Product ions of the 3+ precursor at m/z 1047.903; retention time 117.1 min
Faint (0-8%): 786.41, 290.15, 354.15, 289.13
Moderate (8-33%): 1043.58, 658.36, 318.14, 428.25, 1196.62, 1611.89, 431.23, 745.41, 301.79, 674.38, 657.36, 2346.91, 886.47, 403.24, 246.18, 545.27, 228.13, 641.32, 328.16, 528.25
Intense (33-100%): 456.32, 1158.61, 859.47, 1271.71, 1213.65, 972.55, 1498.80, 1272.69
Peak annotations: 246.18 y(2); 456.32 y(4); 674.38 y(5); 859.47 y(7); 972.55 y(8); 1043.58 y(9); 1158.61 y(10); 1271.71 y(11); 1498.80 y(13); 1611.89 y(14); 428.25 b(4); 1213.65 b(12); 657.36 y(5)-NH3; 1196.62 b(12)-NH3; 228.13 int. IN; 318.14 int. PGY; 431.23 int. PGYI; 545.27 int. PGYIN; 658.36 int. PFTVVN
Match: EGKLPFTVVNGAPGYINLLDALNAW(+31.99)PLVK
Match probability: 40%
Other contenders: another sequence or form [60%]

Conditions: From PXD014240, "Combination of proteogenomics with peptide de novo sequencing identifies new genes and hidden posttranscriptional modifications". The sample was sourced from Sordaria macrospora. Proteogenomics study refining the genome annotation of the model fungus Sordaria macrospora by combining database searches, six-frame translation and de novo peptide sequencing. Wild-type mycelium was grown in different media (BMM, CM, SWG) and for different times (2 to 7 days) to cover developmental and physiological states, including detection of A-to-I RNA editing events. Sample conditions: strain: R19027 (wild type); genotype: wild type; genome: PRJNA391581; material: mycelium; time: 7 days; medium: BMM liquid medium; method: trypsin digestion, pH 8. Peptides were produced with trypsin as the protease.